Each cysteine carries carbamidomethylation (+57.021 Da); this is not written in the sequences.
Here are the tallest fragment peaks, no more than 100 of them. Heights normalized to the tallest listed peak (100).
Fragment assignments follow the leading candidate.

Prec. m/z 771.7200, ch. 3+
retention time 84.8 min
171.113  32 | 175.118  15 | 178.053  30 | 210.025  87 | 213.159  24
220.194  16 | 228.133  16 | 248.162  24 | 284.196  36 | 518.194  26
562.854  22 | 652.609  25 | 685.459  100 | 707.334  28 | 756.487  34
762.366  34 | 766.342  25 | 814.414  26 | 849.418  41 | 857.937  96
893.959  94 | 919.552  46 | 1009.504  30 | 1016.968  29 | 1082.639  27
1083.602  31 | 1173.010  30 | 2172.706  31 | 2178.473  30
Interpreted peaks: y6 = 685.459, y15^2 = 857.937, y8 = 919.552, y15-NH3^2 = 849.418, y7 = 756.487, b2 = 171.113, y9 = 1082.639, y14^2 = 814.414, y2 = 248.162
Proposed peptides: {"GINDQASNNGPYYYAPIKVTK": "strong"}
Modifications: none; Molecular formula: C104H157N27O33; Precursor error: -2.4 ppm; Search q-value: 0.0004; Species: Caenorhabditis elegans; Measured neutral mass: 2312.138 Da

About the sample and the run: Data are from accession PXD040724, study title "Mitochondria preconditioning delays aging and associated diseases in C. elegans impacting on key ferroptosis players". Organism of origin: Caenorhabditis elegans. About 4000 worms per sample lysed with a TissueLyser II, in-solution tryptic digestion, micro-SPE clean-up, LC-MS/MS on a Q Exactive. Recorded for this sample: material: whole worms; extract: tryptic digest of worm lysate. Enzyme used for proteolysis: trypsin. Acquisition was done on Q Exactive.